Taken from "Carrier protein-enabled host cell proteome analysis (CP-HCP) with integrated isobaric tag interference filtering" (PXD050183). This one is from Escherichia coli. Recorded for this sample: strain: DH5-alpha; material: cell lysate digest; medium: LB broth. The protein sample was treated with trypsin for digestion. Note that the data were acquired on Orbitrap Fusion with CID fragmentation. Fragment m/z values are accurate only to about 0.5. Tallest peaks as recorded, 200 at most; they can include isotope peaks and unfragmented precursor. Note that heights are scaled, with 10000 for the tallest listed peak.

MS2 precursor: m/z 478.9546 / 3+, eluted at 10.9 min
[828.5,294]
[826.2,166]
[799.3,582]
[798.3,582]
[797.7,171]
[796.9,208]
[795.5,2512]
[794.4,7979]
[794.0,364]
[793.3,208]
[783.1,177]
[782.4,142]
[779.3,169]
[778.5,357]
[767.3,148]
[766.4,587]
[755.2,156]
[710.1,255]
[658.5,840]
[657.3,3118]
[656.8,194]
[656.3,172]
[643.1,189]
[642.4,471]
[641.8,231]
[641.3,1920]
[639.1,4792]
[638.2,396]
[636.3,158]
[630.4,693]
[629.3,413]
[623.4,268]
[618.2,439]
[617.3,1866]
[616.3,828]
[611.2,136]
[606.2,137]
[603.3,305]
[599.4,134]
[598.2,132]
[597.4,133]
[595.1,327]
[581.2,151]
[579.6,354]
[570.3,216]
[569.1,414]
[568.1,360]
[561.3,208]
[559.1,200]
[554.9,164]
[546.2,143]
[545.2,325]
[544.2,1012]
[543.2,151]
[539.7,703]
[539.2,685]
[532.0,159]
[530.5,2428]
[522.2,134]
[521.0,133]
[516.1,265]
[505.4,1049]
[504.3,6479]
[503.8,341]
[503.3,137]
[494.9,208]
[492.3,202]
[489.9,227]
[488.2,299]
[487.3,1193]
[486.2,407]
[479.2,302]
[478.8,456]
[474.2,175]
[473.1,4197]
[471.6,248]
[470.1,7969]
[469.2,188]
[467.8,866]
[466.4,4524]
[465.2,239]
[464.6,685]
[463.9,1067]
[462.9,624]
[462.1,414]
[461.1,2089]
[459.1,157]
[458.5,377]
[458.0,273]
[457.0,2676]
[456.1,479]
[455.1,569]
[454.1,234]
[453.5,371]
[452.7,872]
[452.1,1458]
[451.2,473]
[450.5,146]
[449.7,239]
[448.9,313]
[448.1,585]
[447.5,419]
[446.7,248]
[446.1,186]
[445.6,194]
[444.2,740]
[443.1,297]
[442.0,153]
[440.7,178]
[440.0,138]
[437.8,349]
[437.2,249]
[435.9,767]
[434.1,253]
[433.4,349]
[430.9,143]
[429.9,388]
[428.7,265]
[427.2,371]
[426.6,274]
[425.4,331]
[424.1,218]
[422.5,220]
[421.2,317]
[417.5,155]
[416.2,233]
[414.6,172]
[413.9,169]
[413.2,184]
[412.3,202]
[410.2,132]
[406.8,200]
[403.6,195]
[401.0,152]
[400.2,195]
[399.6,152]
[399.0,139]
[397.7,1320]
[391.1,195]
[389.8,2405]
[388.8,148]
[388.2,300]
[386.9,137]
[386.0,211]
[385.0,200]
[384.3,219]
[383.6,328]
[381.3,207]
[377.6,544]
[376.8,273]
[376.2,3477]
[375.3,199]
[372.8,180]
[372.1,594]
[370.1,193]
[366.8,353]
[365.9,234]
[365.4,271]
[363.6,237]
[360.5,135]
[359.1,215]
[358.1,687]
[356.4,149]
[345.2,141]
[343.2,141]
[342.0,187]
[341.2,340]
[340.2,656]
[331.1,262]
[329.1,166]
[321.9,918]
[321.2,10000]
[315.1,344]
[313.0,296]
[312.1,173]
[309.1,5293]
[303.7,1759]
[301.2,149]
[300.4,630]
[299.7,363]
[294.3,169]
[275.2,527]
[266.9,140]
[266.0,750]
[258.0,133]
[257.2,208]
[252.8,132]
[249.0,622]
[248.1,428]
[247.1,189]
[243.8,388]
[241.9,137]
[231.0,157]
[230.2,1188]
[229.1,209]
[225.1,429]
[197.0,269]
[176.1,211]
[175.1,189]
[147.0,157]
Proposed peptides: {"[+229.1629]-QWIHHQK[+229.1629]": "firm"}
Intensity explained: 41% | Bonds covered: 5 of 6 | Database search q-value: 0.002 | Protein's organism: Escherichia coli | Measured neutral mass: 1433.842 Da | Peptide ends: one end was not made by the enzyme | Order not shown by the fragments: Q1-W2
Assigned peaks: 321.2 y3++, 376.2 y1+, 389.8 y4++, 397.7 b4++, 466.4 b5++, 473.1 parent-H2O+++, 487.3 y2-NH3+, 488.2 y2-NH3+ iso1, 504.3 y2+, 505.4 y2+ iso1, 530.5 b6++, 544.2 b2+, 545.2 b2+ iso1, 641.3 y3+, 657.3 b3+, 658.5 b3+ iso1, 778.5 y4+, 779.3 y4+ iso1, 794.4 b4+, 795.5 b4+ iso1